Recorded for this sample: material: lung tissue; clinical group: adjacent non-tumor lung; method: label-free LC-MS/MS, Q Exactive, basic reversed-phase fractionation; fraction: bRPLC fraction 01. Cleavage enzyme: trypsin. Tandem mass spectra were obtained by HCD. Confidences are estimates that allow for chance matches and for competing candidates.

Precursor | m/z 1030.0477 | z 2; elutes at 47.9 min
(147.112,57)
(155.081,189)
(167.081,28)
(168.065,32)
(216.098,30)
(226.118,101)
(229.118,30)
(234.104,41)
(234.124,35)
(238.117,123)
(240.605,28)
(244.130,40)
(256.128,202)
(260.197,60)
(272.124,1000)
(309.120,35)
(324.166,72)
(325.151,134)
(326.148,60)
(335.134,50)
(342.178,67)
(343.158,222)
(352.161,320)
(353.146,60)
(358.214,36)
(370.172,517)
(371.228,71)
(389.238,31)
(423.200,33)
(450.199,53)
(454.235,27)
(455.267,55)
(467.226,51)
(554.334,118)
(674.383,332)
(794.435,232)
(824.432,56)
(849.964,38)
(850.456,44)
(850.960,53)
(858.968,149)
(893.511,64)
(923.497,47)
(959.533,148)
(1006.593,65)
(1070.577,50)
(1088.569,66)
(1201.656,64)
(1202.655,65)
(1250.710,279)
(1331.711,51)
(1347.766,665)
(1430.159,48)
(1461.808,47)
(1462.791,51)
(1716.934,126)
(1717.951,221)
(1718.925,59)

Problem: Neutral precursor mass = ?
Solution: By the relation M = (m/z − 1.00728) × 2, M is 2058.081 Da.

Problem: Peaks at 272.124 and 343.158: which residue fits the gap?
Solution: Peak-to-peak difference 71.034; matches alanine (A), residue mass 71.037.

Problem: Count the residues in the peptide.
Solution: Its length is 18 residues.

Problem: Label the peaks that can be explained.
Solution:
147.11 → y1
155.08 → int PG
216.10 → int TN
226.12 → int APG
238.12 → int PGT-H2O
244.13 → a2
256.13 → int PGT
260.20 → y2
272.12 → b2
325.15 → b3-H2O
342.18 → int PPF
343.16 → b3
358.21 → int PFL
370.17 → int PGTN
371.23 → y3-H2O
389.24 → y3
455.27 → int PPFL
467.23 → int PGTNP
554.33 → int PPFLV
674.38 → y11++
794.44 → y6
849.96 → y15-H2O++
850.46 → y15-NH3++
850.96 → y15-NH3++ 13C
858.97 → y15++
893.51 → y7
1006.59 → y8
1250.71 → y10
1347.77 → y11
1461.81 → y12
1716.93 → y15
1717.95 → y15 13C

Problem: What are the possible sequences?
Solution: (carb)-DLAPGTNPPFLVYNKELK (99%)